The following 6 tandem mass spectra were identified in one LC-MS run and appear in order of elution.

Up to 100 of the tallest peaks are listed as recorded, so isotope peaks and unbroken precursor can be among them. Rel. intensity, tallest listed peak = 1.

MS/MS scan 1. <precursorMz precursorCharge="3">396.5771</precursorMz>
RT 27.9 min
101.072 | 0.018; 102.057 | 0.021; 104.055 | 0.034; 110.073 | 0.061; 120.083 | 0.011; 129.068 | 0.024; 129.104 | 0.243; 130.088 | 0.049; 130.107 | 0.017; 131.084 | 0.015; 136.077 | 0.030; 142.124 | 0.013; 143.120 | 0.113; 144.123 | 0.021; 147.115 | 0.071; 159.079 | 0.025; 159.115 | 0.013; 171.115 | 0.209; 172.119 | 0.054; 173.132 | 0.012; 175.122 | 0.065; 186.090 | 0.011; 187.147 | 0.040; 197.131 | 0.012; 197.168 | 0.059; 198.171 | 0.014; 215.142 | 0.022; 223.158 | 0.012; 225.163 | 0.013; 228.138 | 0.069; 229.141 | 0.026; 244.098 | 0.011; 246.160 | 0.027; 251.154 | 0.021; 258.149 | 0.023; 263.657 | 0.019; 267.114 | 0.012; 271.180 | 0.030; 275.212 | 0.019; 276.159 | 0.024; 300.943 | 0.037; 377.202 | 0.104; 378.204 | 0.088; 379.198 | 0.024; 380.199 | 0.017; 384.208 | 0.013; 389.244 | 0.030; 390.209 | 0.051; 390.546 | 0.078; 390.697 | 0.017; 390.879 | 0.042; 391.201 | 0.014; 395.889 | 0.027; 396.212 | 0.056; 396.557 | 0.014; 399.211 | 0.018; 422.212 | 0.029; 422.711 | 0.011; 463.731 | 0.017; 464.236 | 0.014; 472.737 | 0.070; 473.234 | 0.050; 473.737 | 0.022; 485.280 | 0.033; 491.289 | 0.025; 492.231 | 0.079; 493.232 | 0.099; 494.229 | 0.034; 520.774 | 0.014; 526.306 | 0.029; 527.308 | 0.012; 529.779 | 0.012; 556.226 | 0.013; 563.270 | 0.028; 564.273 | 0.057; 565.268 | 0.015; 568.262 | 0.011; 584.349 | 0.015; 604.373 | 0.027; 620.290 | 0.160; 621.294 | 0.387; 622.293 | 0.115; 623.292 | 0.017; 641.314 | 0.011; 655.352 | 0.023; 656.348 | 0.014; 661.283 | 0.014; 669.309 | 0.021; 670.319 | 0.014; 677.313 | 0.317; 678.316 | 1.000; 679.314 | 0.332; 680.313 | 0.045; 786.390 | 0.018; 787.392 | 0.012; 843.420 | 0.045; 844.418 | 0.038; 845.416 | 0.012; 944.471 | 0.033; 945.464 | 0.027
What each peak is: 147.12: y(1), 275.21: y(2), 491.29: y(4), 604.37: y(5), 485.28: b(5), 584.35: b(6), 129.10: y(1)-H2O, 130.09: y(1)-NH3, 120.08: b(3)-H2O++, 130.11: y(1)-H2O iso1
Match: KGADIVITDKK
Confidence: 90%
Probable second peptide in the scan: LGGADMAR (2+), giving 171.12: b(2), 175.12: y(1), 228.14: b(3), 246.16: y(2), 377.20: y(3), 492.23: y(4), 563.27: y(5), 620.29: y(6), 677.31: y(7)

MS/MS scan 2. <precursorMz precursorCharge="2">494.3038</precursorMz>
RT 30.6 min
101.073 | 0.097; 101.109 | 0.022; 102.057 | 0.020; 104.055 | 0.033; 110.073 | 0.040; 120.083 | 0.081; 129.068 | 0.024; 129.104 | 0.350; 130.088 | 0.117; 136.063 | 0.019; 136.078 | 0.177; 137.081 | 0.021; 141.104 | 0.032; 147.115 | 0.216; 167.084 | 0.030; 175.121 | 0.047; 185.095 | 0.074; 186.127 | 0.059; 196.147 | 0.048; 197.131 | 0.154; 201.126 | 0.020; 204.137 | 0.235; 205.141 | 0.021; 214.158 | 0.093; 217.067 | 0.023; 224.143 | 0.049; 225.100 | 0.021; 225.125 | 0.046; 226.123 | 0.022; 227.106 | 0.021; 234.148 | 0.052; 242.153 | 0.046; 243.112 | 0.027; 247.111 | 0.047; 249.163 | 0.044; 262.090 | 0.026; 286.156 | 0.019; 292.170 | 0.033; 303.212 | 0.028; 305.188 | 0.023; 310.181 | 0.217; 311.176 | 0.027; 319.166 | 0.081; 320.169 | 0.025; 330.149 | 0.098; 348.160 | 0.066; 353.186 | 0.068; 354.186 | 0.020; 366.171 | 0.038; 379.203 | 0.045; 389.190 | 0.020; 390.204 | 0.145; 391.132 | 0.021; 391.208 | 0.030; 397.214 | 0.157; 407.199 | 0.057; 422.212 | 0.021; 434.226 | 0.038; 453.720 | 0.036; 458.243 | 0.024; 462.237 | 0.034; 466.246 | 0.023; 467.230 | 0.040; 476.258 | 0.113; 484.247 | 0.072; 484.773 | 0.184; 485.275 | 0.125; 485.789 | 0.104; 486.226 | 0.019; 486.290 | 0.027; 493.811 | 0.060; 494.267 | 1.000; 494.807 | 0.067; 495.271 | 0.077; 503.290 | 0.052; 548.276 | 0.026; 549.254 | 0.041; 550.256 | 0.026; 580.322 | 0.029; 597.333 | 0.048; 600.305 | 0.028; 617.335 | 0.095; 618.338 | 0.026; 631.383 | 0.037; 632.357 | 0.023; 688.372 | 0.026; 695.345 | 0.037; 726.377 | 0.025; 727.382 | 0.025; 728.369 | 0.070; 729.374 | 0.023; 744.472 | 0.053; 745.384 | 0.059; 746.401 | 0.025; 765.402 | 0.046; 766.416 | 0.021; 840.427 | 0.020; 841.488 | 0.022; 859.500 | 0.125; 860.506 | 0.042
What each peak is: 147.12: y(1), 631.38: y(6), 744.47: y(7), 859.50: y(8), 841.49: b(8), 129.10: y(1)-H2O, 130.09: y(1)-NH3, 226.12: b(2)-H2O, 227.11: b(2)-NH3, 101.11: a(1), 485.79: parent-NH3++, 486.29: parent-NH3++ iso1, 860.51: y(8) iso1
Match: KDINTLGVK
Confidence: 90%
Probable second peptide in the scan: QLQNIADGK (2+), giving 204.14: y(2), 242.15: b(2), 319.17: y(3), 390.20: y(4), 503.29: y(5), 617.34: y(6), 840.43: b(8)

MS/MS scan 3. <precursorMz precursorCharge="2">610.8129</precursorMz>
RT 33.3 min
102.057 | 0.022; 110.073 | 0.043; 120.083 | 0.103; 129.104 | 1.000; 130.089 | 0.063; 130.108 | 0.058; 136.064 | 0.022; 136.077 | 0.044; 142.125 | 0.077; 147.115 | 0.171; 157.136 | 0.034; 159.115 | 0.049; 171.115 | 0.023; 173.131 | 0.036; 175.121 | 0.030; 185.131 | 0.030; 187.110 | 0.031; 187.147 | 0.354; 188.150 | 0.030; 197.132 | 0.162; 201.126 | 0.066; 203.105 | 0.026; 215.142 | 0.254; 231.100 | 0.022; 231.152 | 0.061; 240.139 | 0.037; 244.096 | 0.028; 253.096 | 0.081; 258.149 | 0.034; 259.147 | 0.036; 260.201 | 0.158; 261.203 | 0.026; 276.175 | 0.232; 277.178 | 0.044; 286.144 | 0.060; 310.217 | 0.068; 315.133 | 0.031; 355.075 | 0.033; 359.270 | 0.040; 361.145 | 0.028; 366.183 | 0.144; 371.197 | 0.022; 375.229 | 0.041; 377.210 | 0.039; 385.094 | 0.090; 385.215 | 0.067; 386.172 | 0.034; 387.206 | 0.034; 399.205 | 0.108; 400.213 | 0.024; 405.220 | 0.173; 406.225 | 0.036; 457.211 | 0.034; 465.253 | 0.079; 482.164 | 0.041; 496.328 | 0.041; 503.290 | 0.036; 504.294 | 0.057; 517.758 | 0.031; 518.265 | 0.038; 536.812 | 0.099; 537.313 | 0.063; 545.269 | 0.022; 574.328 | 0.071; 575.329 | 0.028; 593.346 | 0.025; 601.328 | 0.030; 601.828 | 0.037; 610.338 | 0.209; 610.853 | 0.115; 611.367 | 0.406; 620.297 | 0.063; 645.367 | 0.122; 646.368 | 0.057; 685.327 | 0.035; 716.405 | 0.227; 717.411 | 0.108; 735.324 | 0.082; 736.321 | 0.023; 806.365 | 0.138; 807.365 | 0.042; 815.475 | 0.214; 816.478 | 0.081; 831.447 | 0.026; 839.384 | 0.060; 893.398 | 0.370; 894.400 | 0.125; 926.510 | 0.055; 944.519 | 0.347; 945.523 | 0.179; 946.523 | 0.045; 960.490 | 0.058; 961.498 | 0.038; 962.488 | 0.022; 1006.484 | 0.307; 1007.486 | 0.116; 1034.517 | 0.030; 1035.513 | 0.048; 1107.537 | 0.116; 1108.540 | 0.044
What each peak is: 147.12: y(1), 377.21: y(3), 620.30: y(5), 735.32: y(6), 806.37: y(7), 893.40: y(8), 1006.48: y(9), 1107.54: y(10), 215.14: b(2), 601.33: b(6), 129.10: y(1)-H2O, 130.09: y(1)-NH3, 258.15: y(2)-H2O, 545.27: y(10)-H2O++, 197.13: b(2)-H2O, 310.22: b(3)-H2O, 187.15: a(2), 102.06: imm E, 130.11: y(1)-H2O iso1, 188.15: a(2) iso1, 736.32: y(6) iso1, 807.37: y(7) iso1, 894.40: y(8) iso1, 1007.49: y(9) iso1, 1108.54: y(10) iso1
Match: ITLSADNETEK
Confidence: 99%
Probable second peptide in the scan: FKEVAAAQDIK (2+), giving 260.20: y(2), 276.18: b(2), 375.23: y(3), 405.22: b(3), 503.29: y(4), 574.33: y(5), 575.33: b(5), 645.37: y(6), 646.37: b(6), 716.41: y(7), 815.48: y(8), 944.52: y(9), 960.49: b(9)

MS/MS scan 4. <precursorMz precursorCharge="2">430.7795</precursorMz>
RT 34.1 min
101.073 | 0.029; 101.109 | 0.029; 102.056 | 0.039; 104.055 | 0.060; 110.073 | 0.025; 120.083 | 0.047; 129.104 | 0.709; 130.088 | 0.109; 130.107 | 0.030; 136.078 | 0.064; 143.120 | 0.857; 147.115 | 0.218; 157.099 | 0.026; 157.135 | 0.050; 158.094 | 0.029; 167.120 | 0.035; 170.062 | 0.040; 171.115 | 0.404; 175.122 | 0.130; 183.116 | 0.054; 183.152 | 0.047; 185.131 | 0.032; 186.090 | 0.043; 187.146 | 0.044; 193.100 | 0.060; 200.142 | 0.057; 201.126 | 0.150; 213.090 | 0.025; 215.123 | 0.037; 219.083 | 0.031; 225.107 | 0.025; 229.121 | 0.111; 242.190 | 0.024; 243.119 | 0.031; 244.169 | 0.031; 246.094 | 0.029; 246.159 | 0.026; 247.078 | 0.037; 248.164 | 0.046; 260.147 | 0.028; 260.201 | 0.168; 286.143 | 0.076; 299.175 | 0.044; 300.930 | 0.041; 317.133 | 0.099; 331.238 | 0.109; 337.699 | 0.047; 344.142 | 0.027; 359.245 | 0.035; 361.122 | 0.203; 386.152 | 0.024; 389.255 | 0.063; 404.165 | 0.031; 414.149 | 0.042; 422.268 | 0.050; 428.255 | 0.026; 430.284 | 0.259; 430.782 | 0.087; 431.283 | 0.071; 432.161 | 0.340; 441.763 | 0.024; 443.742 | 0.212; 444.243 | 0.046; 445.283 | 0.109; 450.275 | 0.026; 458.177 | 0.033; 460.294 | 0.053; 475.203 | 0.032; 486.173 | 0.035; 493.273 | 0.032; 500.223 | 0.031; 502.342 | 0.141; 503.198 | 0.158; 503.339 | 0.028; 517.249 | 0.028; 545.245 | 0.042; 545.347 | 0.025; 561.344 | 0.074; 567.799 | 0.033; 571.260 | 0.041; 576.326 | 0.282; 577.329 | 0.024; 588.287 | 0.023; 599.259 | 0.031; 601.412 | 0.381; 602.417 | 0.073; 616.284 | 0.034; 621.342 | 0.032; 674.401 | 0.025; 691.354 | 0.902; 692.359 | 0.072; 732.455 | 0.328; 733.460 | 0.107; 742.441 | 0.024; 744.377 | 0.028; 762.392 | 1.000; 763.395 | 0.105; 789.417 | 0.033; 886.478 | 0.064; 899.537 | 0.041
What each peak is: 175.12: y(1), 389.26: y(3), 502.34: y(4), 601.41: y(5), 732.46: y(6), 260.15: b(2), 158.09: y(1)-NH3, 243.12: b(2)-NH3, 101.11: a(1), 422.27: parent-NH3++, 430.78: parent++, 104.06: imm M, 431.28: parent++ iso1, 602.42: y(5) iso1, 733.46: y(6) iso1
Match: KMVILTR
Confidence: 90%

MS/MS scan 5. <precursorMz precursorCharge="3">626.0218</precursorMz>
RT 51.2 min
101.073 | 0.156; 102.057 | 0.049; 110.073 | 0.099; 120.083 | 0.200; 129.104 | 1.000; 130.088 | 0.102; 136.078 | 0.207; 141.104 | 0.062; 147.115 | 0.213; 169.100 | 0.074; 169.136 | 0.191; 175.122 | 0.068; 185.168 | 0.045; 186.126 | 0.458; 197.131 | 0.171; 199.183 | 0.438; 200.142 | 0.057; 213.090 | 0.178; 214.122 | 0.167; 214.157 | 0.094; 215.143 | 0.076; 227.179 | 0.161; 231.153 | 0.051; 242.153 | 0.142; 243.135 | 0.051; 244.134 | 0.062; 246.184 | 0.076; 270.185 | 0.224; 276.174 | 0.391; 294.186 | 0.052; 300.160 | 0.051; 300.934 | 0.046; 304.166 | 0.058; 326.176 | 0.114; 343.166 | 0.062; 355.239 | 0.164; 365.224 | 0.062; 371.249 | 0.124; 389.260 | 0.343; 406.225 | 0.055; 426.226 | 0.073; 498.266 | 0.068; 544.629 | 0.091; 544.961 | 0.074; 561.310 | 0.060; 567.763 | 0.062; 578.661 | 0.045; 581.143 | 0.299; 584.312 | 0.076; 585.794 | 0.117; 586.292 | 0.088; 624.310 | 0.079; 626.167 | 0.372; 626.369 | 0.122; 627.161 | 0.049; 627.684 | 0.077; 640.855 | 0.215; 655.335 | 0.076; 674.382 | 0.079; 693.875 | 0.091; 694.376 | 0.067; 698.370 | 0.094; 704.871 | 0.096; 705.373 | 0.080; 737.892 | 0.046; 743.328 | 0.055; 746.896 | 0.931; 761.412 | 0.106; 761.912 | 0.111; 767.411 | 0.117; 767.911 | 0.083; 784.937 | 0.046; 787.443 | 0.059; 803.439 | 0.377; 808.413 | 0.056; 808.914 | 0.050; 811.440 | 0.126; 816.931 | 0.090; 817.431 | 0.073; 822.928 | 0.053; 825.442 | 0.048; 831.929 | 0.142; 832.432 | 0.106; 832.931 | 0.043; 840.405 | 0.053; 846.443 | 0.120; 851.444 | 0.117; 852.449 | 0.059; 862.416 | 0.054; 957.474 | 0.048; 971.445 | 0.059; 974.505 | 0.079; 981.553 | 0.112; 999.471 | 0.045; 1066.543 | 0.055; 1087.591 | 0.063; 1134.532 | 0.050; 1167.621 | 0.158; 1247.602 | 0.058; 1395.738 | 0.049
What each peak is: 147.12: y(1), 294.19: y(2), 365.22: y(3), 851.44: y(7), 426.23: y(7)++, 1066.54: y(9), 655.34: y(11)++, 704.87: y(12)++, 761.41: y(13)++, 825.44: y(14)++, 227.18: b(2), 355.24: b(3), 129.10: y(1)-H2O, 130.09: y(1)-NH3, 276.17: y(2)-H2O, 787.44: y(7)-CH4SO, 816.93: y(14)-NH3++, 199.18: a(2), 101.07: imm Q, 102.06: imm E, 120.08: imm F, 705.37: y(12)++ iso1, 761.91: y(13)++ iso1, 817.43: y(14)-NH3++ iso1, 852.45: y(7) iso1
Match: LLQIVDKNTPM[Oxidation]LEAFK
Confidence: 99%

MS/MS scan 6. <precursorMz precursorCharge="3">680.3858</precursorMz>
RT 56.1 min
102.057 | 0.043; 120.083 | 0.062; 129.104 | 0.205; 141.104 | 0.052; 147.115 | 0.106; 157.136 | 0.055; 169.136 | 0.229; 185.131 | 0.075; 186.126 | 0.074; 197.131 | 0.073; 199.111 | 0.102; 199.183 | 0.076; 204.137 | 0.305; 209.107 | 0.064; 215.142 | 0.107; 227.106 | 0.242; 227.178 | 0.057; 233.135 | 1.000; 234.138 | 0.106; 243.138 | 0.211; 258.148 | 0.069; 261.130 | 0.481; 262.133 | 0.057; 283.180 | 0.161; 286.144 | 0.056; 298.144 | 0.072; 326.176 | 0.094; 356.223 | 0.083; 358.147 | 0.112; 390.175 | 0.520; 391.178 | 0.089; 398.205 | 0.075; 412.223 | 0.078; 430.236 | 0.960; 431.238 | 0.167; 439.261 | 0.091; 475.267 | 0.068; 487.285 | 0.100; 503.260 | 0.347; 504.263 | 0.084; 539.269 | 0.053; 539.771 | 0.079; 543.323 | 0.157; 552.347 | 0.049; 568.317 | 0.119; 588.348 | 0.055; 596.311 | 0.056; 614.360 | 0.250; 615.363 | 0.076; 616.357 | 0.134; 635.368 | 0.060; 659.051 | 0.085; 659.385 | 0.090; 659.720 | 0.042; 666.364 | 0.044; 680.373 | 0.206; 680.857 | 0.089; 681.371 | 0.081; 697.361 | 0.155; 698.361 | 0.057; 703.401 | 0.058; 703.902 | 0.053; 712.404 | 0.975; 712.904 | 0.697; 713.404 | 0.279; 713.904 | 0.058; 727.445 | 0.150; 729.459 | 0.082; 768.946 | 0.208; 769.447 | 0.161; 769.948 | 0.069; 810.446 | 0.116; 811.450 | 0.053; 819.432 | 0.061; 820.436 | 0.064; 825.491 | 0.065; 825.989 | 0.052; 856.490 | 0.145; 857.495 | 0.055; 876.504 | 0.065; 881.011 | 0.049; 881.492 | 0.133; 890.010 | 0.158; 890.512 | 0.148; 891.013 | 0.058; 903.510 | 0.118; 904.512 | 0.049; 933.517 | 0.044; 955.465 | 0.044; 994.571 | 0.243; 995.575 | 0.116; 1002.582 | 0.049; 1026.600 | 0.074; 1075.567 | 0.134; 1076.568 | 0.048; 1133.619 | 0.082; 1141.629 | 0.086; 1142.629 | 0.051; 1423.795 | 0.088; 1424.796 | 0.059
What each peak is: 147.12: y(1), 204.14: y(2), 430.24: y(4), 543.32: y(5), 614.36: y(6), 727.45: y(7), 856.49: y(8), 1026.60: y(10), 1141.63: y(11), 635.37: y(12)++, 1423.80: y(14), 712.40: y(14)++, 768.95: y(15)++, 825.49: y(16)++, 890.01: y(17)++, 261.13: b(2), 390.18: b(3), 503.26: b(4), 129.10: y(1)-H2O, 186.13: y(2)-H2O, 412.22: y(4)-H2O, 703.40: y(14)-H2O++, 881.01: y(17)-H2O++, 197.13: b(2)-CH4SO, 326.18: b(3)-CH4SO, 439.26: b(4)-CH4SO, 552.35: b(5)-CH4SO, 881.49: b(8)-NH3, 233.14: a(2), 475.27: a(4), 659.05: parent-CH4SO+++, 157.14: int. IA-CO, 185.13: int. IA, 199.11: int. PE-CO, 199.18: int. LL-CO, 215.14: int. IE-CO, 227.11: int. PE, 227.18: int. LL, 243.14: int. IE, 283.18: int. PGK, 286.14: int. DGL, 356.22: int. IEL, 568.32: int. PGKDGL, 102.06: imm E, 234.14: a(2) iso1, 262.13: b(2) iso1, 391.18: b(3) iso1, 431.24: y(4) iso1, 504.26: b(4) iso1, 615.36: y(6) iso1, 659.39: parent-CH4SO+++ iso1, 659.72: parent-CH4SO+++ iso2, 703.90: y(14)-H2O++ iso1, 712.90: y(14)++ iso1, 713.40: y(14)++ iso2, 713.90: y(14)++ iso3, 769.45: y(15)++ iso1, 769.95: y(15)++ iso2, 825.99: y(16)++ iso1, 857.50: y(8) iso1, 890.51: y(17)++ iso1, 891.01: y(17)++ iso2, 1142.63: y(11) iso1, 1424.80: y(14) iso1
Match: M[Oxidation]IELLPGKDGLEIALPEGK
Confidence: 99%

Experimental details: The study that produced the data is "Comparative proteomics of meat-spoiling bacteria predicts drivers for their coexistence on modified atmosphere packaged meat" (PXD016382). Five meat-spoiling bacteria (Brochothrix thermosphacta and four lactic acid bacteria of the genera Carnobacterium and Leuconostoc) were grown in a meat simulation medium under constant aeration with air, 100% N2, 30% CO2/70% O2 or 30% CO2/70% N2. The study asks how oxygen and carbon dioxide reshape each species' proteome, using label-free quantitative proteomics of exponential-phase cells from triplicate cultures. Conditions of this sample: material: bacterial cells; medium: meat simulation medium; time: exponential growth phase. Peptides were produced with trypsin as the protease. Precursors were fragmented using HCD; instrument: Q Exactive HF-X.